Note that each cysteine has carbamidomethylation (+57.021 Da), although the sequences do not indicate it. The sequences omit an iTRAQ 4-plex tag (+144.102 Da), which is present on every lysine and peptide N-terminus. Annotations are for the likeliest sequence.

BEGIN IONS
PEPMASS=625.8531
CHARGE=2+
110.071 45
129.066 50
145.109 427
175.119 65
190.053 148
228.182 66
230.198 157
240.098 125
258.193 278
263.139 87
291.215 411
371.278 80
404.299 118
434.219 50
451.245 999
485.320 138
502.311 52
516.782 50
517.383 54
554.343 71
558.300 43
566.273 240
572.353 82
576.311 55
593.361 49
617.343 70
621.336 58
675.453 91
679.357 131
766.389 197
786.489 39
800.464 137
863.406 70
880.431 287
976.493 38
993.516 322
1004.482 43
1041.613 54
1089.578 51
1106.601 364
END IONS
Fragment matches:
145.109,whole tag
230.198,a1
258.193,b1
291.215,y1
371.278,b2
434.219,y2-NH3
451.245,y2
485.320,b3
554.343,b4-H2O
566.273,y3
572.353,b4
617.343,parent-NH3 2+
679.357,y4
766.389,y5
800.464,b6
863.406,y6-NH3
880.431,y6
976.493,y7-NH3
993.516,y7
Match: LLNSLDCK
ID confidence: 0.99
Other contenders: none
PTMs: only the fixed ones | Calculated monoisotopic mass: 1249.6944 Da | Explained intensity: 71% | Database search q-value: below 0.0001 | From protein: Armadillo repeat-containing protein 12 (Armc12, Q80X86) | Residues: 73-80 | Species: Mus musculus | Measured neutral mass: 1249.692 Da | Residues the ladder does not order: none

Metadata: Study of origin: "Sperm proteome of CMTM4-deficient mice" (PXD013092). Organism(s): Mus musculus. Recorded for this sample: material: sperm; itraq mix: Cmtm4 knockout and wild type. Enzyme: trypsin. Tandem mass spectra were obtained on Q Exactive.